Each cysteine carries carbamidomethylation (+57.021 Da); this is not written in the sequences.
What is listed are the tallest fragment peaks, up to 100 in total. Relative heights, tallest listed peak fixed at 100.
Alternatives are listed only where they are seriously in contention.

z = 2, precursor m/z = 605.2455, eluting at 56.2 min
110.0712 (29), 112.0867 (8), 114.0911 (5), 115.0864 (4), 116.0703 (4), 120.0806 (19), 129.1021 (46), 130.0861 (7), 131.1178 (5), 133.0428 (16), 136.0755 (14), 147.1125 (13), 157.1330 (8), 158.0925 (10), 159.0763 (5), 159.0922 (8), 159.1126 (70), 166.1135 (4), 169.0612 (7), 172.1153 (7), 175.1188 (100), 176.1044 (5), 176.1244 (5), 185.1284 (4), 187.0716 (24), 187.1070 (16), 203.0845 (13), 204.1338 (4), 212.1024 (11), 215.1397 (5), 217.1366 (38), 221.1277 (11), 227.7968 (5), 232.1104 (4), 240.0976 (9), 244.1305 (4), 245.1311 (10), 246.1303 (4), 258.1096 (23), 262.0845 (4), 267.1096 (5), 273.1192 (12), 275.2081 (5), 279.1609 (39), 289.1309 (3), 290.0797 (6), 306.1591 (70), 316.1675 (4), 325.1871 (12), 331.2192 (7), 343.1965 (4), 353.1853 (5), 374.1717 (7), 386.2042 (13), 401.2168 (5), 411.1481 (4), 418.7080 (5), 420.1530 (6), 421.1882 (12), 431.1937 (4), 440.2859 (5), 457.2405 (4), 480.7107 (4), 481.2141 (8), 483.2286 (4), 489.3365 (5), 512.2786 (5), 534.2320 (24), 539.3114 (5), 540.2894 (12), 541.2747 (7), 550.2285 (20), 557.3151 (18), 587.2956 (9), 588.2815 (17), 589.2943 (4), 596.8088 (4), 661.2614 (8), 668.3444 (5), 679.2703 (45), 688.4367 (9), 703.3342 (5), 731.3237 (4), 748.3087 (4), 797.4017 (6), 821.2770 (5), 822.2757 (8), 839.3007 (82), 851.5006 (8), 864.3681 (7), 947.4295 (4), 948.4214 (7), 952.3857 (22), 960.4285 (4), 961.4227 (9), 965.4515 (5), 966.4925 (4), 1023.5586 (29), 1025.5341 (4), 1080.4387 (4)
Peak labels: imm. R-NH3 = 112.09, imm. C(cam) = 133.04, y1-NH3 = 158.09, a2 = 159.08, b2-H2O = 169.06, y1 = 175.12, y1 isotope = 176.12, b2 = 187.07, b3-H2O = 240.10, b3 = 258.11, y2-NH3 = 289.13, y2 = 306.16, b4-H2O = 353.19, y6-H2O(2+) = 411.15, y6(2+) = 420.15, y3 = 421.19, y4 = 550.23, y5-H2O = 661.26, y5 = 679.27, y6-NH3 = 822.28, y6 = 839.30, y7 = 952.39, y9 = 1080.44
Top candidate: EGALCEEN[Deamidated]MR, confident, 99%
Calculated monoisotopic mass: 1208.4802 Da
Matched intensity: 40%
Bond coverage: 9 of 9
Protein match: Elongation factor 2 (Eef2, P58252)
Location: 689-698
Organism: Mus musculus
Measured neutral mass: 1208.476 Da
Order not shown by the fragments: none

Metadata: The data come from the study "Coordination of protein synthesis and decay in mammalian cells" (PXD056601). Sample species: Mus musculus. Protease for the digest: trypsin. Note that the data were acquired on Orbitrap Exploris 480 with HCD fragmentation.